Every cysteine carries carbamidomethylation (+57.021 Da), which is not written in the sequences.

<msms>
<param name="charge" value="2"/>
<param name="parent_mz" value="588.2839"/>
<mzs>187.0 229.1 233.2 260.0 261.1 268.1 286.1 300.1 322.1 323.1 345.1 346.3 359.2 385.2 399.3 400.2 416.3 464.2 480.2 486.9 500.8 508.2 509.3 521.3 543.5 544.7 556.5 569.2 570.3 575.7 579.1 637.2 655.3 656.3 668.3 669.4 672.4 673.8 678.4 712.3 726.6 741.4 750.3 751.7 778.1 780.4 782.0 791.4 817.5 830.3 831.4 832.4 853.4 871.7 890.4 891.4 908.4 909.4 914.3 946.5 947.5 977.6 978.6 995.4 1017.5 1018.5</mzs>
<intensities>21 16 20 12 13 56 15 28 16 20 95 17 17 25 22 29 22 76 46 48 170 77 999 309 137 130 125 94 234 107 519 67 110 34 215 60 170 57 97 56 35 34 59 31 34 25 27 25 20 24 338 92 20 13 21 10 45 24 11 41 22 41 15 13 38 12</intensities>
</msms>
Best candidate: SAWYM(ox)GPVSR(+6), probability 99%
Modified residues: oxidation on M5 and a heavy SILAC label on R10
Formula: C46[13C]6H76N14O15S
Theoretical neutral mass: 1174.5537 Da
Intensity explained: 61%
Bonds covered: 7 of 9
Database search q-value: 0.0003
From protein: Crk-like protein (CRKL, P46109)
Position in protein: 12-21
Organism: Homo sapiens
Precursor neutral mass: 1174.553 Da
Residues the ladder does not order: S1-A2, P7-V8
Marked peaks: 268.1 is y2; 345.1 is b3; 416.3 is y7++; 464.2 is y4; 480.2 is a4; 508.2 is b4; 509.3 is y8++; 521.3 is y5; 579.1 is precursor-H2O++; 637.2 is b5-H2O; 655.3 is b5; 656.3 is b5 13C; 668.3 is y6; 669.4 is y6 13C; 712.3 is b6; 831.4 is y7; 832.4 is y7 13C; 890.4 is b8-H2O; 891.4 is b8-H2O 13C; 908.4 is b8; 909.4 is b8 13C; 995.4 is b9; 1017.5 is y8; 1018.5 is y8 13C

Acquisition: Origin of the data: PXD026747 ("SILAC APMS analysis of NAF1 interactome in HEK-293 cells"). This one is from Homo sapiens. Conditions of this sample: strain: Flp-In T-REx 293; material: cells; time: 3 h induction. Proteins were cut into peptides with trypsin. Data were collected on LTQ Orbitrap Elite. Low-resolution MS/MS; allow 0.5 m/z on fragment masses.